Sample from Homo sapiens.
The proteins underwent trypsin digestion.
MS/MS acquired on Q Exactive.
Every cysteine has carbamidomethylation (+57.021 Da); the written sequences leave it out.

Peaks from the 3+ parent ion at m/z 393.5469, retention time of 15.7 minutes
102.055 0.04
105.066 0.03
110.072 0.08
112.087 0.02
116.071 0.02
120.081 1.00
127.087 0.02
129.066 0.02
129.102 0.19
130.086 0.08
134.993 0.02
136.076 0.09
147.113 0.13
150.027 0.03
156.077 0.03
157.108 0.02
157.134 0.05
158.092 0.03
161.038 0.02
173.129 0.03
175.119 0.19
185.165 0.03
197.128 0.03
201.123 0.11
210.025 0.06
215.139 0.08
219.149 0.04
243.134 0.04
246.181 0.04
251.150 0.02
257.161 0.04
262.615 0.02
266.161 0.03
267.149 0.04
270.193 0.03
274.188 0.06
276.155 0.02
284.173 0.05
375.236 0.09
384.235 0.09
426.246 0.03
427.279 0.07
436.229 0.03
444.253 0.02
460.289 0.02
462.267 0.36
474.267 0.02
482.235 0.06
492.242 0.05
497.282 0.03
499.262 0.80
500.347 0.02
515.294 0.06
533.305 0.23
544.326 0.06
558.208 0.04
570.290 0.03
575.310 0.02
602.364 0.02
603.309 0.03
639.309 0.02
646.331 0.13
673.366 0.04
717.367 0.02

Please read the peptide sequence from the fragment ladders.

In neutral form, the 3+ precursor at m/z 393.5469 has a mass of 1177.619 Da.

y series, reading in from the C-terminus, initial value water plus a proton (19.018):
y1 175.119: +156.101 = R
y2 274.188: +99.069 = V
y3 375.236: +101.048 = T
y4 462.267: +87.031 = S
y5 533.305: +71.038 = A
From the final y ion to the whole peptide (MH+): 645.32 = residues not identified by this step

b series, N-terminal residue first, counted from a proton (1.007):
b2 270.193: +269.186 = a gap that may be L/I + R (this step gives no order)
b3 384.235: +114.042 = N
b4 499.262: +115.027 = D
b5 646.331: +147.069 = F
b6 717.367: +71.036 = A

Putting the steps together: [269.186]NDFASTVR. This is not a full sequence.

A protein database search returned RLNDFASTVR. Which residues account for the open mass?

RL weighs 269.185, for the gap of 269.186.
Its calculated mass is 1177.620 Da, and the precursor gives 1177.619.

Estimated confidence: high
Peaks accounted for: immonium R-NH3 = 112.087; immonium F = 120.081; b2-NH3 2+ = 127.087; y1-H2O = 157.108; y1-NH3 = 158.092; internal TV-CO = 173.129; y1 = 175.119; internal TV = 201.123; y2-NH3 = 257.161; b2 = 270.193; y2 = 274.188; y3 = 375.236; b3 = 384.235; y4-H2O = 444.253; y4 = 462.267; b4-NH3 = 482.235; b4 = 499.262; y5-H2O = 515.294; y5 = 533.305; b5 = 646.331; b6 = 717.367